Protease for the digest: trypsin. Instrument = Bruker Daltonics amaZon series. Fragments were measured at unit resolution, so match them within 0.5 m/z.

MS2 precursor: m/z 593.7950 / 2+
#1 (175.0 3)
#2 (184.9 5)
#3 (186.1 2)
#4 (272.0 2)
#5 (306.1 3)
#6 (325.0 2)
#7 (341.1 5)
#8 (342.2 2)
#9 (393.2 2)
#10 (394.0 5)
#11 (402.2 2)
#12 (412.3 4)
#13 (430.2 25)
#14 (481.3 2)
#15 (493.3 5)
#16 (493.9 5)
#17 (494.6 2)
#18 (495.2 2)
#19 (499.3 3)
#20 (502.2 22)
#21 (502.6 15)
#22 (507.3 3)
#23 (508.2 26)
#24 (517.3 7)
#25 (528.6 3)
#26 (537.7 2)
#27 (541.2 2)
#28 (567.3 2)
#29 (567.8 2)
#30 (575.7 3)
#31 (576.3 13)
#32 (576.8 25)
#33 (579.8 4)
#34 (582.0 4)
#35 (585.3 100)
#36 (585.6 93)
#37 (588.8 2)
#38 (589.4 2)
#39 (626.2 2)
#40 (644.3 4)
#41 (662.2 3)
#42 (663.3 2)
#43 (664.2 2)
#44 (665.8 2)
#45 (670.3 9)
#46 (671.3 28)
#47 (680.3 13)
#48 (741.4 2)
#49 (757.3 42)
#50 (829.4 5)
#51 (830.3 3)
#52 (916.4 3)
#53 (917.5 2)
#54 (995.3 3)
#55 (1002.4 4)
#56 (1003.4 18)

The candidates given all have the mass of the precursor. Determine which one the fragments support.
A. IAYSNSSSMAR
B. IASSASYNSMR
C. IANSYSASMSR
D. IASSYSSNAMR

B
The number of matched b and y ions is 4 for A, 13 for B, 5 for C and 6 for D.

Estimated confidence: 99%
Labelled peaks:
585.6: precursor-NH3++
757.3: y6
430.2: b5
680.3: b7
670.3: y5
517.3: b6
341.1: b4-H2O
412.3: b5-H2O
1002.4: y9
507.3: y4
662.2: b7-H2O
306.1: y2
499.3: b6-H2O
272.0: b3
393.2: y3